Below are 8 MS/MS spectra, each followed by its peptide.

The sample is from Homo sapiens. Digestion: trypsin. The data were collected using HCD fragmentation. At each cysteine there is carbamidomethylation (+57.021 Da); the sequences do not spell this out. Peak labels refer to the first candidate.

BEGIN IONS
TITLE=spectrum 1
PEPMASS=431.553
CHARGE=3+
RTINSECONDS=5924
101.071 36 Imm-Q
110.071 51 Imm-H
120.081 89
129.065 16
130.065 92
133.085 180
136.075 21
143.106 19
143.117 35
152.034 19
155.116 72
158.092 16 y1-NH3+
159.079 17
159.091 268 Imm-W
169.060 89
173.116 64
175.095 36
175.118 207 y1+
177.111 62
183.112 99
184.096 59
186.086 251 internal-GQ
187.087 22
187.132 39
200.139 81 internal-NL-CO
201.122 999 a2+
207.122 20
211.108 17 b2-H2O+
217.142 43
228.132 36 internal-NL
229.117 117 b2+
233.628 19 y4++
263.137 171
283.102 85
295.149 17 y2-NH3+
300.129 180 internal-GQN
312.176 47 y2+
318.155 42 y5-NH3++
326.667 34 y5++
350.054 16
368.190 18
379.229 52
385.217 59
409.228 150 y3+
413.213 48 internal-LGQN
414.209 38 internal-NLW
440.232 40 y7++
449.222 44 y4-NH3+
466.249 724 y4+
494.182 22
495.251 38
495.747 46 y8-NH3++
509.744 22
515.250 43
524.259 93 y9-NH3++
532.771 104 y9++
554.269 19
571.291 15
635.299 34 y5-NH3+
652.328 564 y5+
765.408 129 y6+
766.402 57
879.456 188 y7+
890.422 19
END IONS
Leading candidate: N[Deamidated]LGQNLWGPHR 95%
Elemental formula: C57H85N19O16
Bond coverage: 8 of 10
Measured neutral mass: 1291.637 Da
Residues whose order the peaks leave open: N1-L2, G3-Q4

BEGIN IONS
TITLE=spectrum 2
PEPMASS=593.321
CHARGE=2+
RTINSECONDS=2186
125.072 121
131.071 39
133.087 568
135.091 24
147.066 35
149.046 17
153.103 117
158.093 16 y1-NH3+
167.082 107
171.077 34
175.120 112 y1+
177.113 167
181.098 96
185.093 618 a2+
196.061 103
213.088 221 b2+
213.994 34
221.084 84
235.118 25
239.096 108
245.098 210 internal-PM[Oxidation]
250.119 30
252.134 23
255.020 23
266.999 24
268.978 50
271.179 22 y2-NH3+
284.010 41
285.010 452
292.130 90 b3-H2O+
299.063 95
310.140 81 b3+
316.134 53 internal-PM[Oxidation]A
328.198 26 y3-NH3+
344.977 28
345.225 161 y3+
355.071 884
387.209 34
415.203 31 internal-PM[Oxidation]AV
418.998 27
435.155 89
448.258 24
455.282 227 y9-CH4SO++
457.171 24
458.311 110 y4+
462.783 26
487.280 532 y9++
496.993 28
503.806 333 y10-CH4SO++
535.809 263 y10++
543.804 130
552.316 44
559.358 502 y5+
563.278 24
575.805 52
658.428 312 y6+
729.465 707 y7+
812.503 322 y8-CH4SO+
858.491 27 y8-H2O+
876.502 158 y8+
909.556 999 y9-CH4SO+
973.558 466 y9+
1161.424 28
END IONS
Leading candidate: DPPM[Oxidation]AVTLGLR 99%
Elemental formula: C51H88N14O16S
Bond coverage: 9 of 10
Measured neutral mass: 1184.627 Da
Residues whose order the peaks leave open: G9-L10

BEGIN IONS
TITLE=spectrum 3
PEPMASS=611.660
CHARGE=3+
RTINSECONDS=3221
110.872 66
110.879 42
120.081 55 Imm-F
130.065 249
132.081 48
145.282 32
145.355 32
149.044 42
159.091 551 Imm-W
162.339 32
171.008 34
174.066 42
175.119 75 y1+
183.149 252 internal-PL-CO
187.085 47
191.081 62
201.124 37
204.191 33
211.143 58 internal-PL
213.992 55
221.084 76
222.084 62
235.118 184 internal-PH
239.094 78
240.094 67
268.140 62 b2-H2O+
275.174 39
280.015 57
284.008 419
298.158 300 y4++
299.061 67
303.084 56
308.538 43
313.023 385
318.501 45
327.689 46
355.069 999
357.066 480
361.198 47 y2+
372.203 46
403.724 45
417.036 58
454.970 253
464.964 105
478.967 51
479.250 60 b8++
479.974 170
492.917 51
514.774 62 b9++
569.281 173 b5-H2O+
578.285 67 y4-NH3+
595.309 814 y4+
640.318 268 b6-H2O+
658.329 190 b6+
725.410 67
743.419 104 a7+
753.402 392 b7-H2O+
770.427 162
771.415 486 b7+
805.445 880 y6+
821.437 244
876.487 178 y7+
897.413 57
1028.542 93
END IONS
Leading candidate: Q[Deamidated]RPGFAIWAPLPHWR 99%
Elemental formula: C89H125N25O18
Bond coverage: 7 of 14
Measured neutral mass: 1831.958 Da
Residues whose order the peaks leave open: Q1-A6, P10-L11, P12-H13

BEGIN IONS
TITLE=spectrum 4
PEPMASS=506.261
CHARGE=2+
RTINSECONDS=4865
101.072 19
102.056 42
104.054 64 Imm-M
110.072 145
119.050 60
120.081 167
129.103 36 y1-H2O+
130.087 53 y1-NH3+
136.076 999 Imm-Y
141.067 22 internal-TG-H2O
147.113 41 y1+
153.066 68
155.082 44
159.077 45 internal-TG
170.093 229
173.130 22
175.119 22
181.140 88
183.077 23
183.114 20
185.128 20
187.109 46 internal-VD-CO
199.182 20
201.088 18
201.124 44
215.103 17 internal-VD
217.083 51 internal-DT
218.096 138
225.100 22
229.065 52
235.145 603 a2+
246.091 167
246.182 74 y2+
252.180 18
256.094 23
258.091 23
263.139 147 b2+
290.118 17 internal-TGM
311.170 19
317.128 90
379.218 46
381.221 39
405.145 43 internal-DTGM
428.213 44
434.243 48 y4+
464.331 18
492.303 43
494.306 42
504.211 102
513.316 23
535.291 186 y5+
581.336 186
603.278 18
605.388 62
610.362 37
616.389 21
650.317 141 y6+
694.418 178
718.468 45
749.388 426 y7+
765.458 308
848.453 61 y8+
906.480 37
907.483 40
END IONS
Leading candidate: YVVDTGMVK 99%
Elemental formula: C45H74N10O14S
Bond coverage: 7 of 8
Measured neutral mass: 1010.507 Da
Residues whose order the peaks leave open: G6-M7

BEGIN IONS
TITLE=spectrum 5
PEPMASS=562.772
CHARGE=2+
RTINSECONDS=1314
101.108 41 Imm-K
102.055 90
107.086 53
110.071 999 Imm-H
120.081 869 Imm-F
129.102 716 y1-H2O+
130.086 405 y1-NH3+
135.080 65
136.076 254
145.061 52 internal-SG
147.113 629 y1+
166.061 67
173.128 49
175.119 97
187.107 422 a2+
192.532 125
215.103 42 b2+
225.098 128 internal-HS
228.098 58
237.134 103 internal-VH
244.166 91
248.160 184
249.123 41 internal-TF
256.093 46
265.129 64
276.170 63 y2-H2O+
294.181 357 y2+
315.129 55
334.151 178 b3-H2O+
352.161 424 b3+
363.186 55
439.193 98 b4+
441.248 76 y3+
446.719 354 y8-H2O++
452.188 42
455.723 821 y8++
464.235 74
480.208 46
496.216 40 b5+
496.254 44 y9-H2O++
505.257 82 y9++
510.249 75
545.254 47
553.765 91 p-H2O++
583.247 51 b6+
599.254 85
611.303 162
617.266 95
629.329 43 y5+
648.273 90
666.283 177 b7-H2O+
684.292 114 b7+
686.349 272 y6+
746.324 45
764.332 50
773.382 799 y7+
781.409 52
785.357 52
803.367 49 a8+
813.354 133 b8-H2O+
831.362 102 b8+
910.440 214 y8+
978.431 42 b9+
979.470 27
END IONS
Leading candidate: N[Deamidated]VHSGSTFFK 99%
Elemental formula: C51H73N13O16
Bond coverage: 9 of 9
Measured neutral mass: 1123.529 Da
Residues whose order the peaks leave open: none

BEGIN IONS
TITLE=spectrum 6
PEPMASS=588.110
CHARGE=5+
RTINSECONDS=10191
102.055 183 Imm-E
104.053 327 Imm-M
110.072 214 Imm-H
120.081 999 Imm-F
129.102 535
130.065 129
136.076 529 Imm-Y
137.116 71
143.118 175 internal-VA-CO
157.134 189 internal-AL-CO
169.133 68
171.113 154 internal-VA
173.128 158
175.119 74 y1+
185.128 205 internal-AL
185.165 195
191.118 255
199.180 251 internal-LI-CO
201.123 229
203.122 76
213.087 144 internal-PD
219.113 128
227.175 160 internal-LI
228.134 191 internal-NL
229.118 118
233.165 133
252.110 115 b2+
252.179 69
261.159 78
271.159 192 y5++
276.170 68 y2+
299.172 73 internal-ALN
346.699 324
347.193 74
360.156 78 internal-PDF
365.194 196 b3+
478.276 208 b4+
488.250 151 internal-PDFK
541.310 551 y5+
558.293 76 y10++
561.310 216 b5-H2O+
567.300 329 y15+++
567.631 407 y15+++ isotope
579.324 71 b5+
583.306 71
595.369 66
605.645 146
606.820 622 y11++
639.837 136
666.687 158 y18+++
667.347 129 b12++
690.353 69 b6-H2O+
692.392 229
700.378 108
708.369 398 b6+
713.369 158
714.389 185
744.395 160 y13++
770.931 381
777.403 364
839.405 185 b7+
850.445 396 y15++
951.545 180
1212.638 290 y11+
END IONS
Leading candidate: HNLITEMVALNPDFKPPADYKPPATR with an M+1 precursor 85%; else something unlisted 15%
Elemental formula: C133H207N35O38S
Bond coverage: 15 of 25
Measured neutral mass: 2935.514 Da (M+1 peak)
Residues whose order the peaks leave open: H1-N2, A9-N11, F14-K15, P17-K21, P22-A24

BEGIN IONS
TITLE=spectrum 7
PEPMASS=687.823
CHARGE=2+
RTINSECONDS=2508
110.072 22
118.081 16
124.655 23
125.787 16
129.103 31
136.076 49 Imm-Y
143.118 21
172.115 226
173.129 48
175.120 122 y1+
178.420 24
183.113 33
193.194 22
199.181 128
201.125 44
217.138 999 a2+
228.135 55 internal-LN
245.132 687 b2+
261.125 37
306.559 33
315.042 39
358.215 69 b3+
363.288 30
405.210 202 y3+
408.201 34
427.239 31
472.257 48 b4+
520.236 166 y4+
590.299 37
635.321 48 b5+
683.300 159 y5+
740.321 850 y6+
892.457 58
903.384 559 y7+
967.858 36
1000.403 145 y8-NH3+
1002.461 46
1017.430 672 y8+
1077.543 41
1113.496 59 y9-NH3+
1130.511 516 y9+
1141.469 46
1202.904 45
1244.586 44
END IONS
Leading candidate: MLLNYGYDTER 99%
Elemental formula: C60H91N15O20S
Bond coverage: 8 of 10
Measured neutral mass: 1373.631 Da
Residues whose order the peaks leave open: M1-L2, T9-E10

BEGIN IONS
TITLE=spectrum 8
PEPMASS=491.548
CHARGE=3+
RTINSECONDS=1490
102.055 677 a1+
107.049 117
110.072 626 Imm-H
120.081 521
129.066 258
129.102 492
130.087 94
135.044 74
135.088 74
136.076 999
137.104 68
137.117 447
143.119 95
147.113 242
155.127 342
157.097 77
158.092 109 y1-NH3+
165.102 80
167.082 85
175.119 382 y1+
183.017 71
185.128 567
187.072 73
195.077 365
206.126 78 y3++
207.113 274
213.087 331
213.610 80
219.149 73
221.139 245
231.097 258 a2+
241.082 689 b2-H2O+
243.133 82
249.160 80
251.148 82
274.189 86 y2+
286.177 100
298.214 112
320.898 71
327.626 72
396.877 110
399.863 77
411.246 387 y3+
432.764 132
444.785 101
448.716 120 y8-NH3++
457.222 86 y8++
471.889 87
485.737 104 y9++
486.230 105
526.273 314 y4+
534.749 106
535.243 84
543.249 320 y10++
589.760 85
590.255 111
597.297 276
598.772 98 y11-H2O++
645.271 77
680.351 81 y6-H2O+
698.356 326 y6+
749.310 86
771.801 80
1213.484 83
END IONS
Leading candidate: EEEN[Deamidated]GTNTADHVR 95%
Elemental formula: C57H89N19O27
Bond coverage: 8 of 12
Measured neutral mass: 1471.622 Da
Residues whose order the peaks leave open: T6-N7, T8-A9